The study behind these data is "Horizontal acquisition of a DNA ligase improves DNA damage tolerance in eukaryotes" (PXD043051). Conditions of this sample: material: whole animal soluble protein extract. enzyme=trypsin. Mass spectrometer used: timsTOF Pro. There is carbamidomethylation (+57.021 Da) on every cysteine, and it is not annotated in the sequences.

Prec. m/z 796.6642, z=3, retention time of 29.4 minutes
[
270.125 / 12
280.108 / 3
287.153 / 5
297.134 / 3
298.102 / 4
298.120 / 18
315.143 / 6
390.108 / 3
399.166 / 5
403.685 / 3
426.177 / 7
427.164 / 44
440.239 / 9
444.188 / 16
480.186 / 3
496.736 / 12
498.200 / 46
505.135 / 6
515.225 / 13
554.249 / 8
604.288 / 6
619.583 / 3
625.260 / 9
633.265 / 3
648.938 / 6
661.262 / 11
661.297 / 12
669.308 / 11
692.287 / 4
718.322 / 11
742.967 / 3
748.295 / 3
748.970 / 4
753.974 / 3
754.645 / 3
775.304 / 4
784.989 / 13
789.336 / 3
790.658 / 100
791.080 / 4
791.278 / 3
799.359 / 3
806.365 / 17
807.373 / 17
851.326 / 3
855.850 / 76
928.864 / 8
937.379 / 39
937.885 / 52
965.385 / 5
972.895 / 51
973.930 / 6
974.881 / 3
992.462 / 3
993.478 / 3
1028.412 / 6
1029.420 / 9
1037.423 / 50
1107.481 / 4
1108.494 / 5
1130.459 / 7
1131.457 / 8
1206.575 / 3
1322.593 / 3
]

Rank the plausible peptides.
{"QWEAYDCNDVDSVHNDHQR": 0.99}

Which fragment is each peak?
y3 at 440.239, y5 at 669.308, y6 at 806.365, y6^2+ at 403.685, y8 at 992.462, y8^2+ at 496.736, y9 at 1107.481, y9^2+ at 554.249, y10 at 1206.575, y11^2+ at 661.297, y12^2+ at 718.322, y14^2+ at 855.850, y15^2+ at 937.379, y16^2+ at 972.895, y16^3+ at 648.938, y17^2+ at 1037.423, y18^2+ at 1130.459, y18^3+ at 753.974, b2 at 315.143, b3 at 444.188, b4 at 515.225, b16^2+ at 974.881, y6-NH3 at 789.336, y15-NH3^2+ at 928.864, y17-H2O^2+ at 1028.412, b2-H2O at 297.134, b2-NH3 at 298.120, b3-H2O at 426.177, b3-NH3 at 427.164, b4-NH3 at 498.200, b5-NH3 at 661.262, b6-H2O at 775.304, b14-H2O^2+ at 851.326, a2 at 287.153, p-H2O^3+ at 790.658, internal DCN at 390.108, internal DCND at 505.135, y6 iso1 at 807.373, y15^2+ iso1 at 937.885, y9 iso1 at 1108.494